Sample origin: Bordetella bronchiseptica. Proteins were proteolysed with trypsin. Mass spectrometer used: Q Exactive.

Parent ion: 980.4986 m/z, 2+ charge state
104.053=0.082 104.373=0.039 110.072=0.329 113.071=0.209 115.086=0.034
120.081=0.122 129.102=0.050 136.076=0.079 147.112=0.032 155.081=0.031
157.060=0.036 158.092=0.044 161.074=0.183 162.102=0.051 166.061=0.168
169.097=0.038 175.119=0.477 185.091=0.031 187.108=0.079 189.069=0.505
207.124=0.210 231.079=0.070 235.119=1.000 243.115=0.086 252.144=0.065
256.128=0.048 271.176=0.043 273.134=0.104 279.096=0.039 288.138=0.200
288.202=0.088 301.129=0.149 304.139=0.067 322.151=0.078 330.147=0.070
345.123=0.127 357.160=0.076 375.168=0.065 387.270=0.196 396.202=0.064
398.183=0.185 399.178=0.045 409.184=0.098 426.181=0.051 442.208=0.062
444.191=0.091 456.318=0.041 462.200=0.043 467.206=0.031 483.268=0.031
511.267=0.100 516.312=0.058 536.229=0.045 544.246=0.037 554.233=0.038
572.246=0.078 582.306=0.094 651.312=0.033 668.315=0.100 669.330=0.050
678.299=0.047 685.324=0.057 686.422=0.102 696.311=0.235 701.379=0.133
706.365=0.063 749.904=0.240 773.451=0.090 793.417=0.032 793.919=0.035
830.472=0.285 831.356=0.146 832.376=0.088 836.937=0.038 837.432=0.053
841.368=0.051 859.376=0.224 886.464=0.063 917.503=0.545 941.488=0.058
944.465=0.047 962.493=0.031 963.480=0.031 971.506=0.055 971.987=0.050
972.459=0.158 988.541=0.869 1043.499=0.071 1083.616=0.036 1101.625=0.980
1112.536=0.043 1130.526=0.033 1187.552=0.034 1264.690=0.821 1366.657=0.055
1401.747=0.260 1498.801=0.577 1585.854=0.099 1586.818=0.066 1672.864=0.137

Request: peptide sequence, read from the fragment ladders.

Taking the precursor at m/z 980.4986 with its charge of 2+, we get a neutral mass of 1958.983 Da.

Take water plus a proton (19.018) as the start and read the y series from the C-terminus:
y1 175.119: +156.101 = R
y2 288.202: +113.083 = L/I
y3 387.270: +99.068 = V
y4 516.312: +129.042 = E
y6 686.422: +170.110 = possibly A + V, or G + L/I
y7 773.451: +87.029 = S
y8 830.472: +57.021 = G
y9 917.503: +87.031 = S
y10 988.541: +71.038 = A
y11 1101.625: +113.084 = L/I
y12 1264.690: +163.065 = Y
y13 1401.747: +137.057 = H
y14 1498.801: +97.054 = P
y16 1672.864: +174.063 = tentatively S + S
How far from the last y ion to MH+? 287.13 = possibly M + R, or T + W

b series, read from the N-terminus, starting from a proton (1.007):
b2 189.069: +188.062 = possibly G + M, or S + T
b3 288.138: +99.069 = V
b4 375.168: +87.030 = S
b5 462.200: +87.032 = S
b7 696.311: +234.111 = possibly A + Y, or F + S, or H + P
b8 859.376: +163.065 = Y
b9 972.459: +113.083 = L/I
b10 1043.499: +71.040 = A
b11 1130.526: +87.027 = S
b12 1187.552: +57.026 = G

Sequence with mass gaps: [188.062 Da]VSSPHYLASGS[170.110 Da]EVLR. I and L are not distinguished.

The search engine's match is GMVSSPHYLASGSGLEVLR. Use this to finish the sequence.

GM weighs 188.062, for the gap of 188.062.
GL weighs 170.106, for the gap of 170.110.
The whole peptide comes to 1958.988 Da, against 1958.983 measured.

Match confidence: 99%
Peak identities: internal PH (235.119); y(11) (1101.625); y(10) (988.541); y(12) (1264.690); y(14) (1498.801); y(9) (917.503); b(2) (189.069); y(1) (175.119); imm H (110.072); y(8) (830.472); y(13) (1401.747); y(14) 2+ (749.904); b(7) (696.311); b(8) (859.376); internal PH-CO (207.124); b(3) (288.138); y(3) (387.270); internal PHY (398.183); a(2) (161.074); b(9) (972.459); internal HY (301.129); y(16) (1672.864); y(13) 2+ (701.379); internal HY-CO (273.134); y(6) (686.422); internal PHYL (511.267); a(7) (668.315); internal SSPH (409.184); internal PHYLA (582.306); b(5)-H2O (444.191); y(7) (773.451); y(2) (288.202); imm M (104.053); internal VS (187.108); imm Y (136.076); internal SPH (322.151); b(4)-H2O (357.160); b(10) (1043.499); internal SPH-H2O (304.139); b(4) (375.168); y(17) 2+ (886.464); y(4) (516.312); y(16) 2+ iso1 (837.432); b(8)-H2O (841.368); prec-NH3 2+ (971.987); internal PHYLAS (669.330); a(9) (944.465); b(7)-H2O (678.299); y(1)-NH3 (158.092); b(5) (462.200); y(2)-NH3 (271.176); internal VS-H2O (169.097); y(16) 2+ (836.937); y(11)-H2O (1083.616); y(15) 2+ iso1 (793.919); b(12) (1187.552); b(11) (1130.526); y(15) 2+ (793.417); internal SP (185.091)